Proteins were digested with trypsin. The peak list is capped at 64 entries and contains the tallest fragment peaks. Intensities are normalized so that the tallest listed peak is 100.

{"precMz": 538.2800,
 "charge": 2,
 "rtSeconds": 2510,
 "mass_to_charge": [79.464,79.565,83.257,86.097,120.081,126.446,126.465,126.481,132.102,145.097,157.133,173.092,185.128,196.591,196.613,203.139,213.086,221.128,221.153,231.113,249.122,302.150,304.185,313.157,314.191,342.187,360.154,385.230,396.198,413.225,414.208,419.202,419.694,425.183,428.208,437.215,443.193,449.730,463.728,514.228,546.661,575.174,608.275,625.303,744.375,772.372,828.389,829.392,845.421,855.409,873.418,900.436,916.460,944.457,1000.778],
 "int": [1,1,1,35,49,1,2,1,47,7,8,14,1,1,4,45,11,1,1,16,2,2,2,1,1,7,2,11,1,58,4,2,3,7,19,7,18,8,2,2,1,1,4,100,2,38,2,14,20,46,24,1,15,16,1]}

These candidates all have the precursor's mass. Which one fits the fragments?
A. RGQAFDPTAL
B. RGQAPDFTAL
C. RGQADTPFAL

Answer: B, RGQAPDFTAL. Per candidate, the matched b and y ions number 9 for A, 11 for B and 7 for C.

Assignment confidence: very high, 99%
Annotated peaks:
y1	132.102
y2	203.139
y3	304.185
b3	342.187
b4	413.225
b6	625.303
b6++	313.157
b7	772.372
b8	873.418
b8++	437.215
b9	944.457
y2-H2O	185.128
b4-NH3	396.198
b6-NH3	608.275
b8-H2O	855.409
b8-H2O++	428.208
b9-H2O++	463.728
a3	314.191
a4	385.230
a7	744.375
a8	845.421
a9	916.460
internal TA-CO	145.097
internal TA	173.092
internal PD	213.086
internal FT-CO	221.128
internal FT-H2O	231.113
internal FT	249.122
internal PDF	360.154
immonium L/I	86.097
immonium F	120.081